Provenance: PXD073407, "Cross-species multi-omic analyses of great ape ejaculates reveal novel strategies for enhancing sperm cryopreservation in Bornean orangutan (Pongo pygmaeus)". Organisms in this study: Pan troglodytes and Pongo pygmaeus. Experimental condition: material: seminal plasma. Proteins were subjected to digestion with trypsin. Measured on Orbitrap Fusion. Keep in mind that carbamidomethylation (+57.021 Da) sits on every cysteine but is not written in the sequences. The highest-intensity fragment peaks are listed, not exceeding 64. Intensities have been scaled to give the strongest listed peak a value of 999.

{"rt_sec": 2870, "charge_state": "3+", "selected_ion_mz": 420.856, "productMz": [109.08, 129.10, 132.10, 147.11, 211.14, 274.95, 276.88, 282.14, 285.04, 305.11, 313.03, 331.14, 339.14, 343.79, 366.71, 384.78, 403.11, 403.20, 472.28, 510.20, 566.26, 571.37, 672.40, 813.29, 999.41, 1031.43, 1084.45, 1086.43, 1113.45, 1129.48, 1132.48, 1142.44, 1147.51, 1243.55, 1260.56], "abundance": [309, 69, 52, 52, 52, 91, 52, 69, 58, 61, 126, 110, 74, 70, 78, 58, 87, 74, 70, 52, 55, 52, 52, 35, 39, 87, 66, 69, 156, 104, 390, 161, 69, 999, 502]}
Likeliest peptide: unknown
Neutral mass: 1259.546 Da